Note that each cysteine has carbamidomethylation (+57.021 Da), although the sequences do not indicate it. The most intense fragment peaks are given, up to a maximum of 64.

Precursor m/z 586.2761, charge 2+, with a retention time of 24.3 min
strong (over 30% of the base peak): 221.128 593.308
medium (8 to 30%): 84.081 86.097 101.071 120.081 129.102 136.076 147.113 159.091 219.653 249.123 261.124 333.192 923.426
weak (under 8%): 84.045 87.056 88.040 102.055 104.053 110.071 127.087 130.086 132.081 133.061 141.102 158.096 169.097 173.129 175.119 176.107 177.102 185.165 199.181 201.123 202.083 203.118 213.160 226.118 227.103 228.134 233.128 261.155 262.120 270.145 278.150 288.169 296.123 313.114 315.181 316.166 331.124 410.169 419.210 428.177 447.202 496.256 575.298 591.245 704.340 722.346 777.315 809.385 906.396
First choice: TFNSEPYWK 99%
Modified residues: none
Chemical formula: C56H74N12O16
Calculated monoisotopic mass: 1170.5346 Da
Mass error: +2.6 ppm
Explained intensity: 76%
Cleavages seen: 7 of 8
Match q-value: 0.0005
Taxon: Plasmodium falciparum
Measured neutral mass: 1170.538 Da
Annotation:
84.045: Imm-E-H2O
84.081: Imm-K-NH3
87.056: Imm-N
102.055: Imm-E
120.081: Imm-F
129.102: y1-H2O
130.086: y1-NH3
136.076: Imm-Y
147.113: y1
159.091: Imm-W
202.083: int NS
221.128: a2
227.103: int EP
233.128: int PY-CO
249.123: b2
261.124: int PY
262.120: int FN
313.114: int NSE-H2O
315.181: y2-H2O
316.166: y2-NH3
331.124: int NSE
333.192: y2
428.177: int NSEP
447.202: int PYW
496.256: y3
575.298: y4-H2O
593.308: y4
704.340: y5-H2O
722.346: y5
809.385: y6
906.396: y7-NH3
923.426: y7

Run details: The biological material was derived from Plasmodium falciparum 3D7. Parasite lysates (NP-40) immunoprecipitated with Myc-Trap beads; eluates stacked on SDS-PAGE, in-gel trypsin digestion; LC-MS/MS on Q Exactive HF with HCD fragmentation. Experimental condition: genotype: episomal PfRbx1-myc expression; treatment: Myc-Trap immunoprecipitation; extract: anti-Myc immunoprecipitate eluate. Peptides were generated by digestion with trypsin. Fragmentation: HCD; instrument: Q Exactive HF.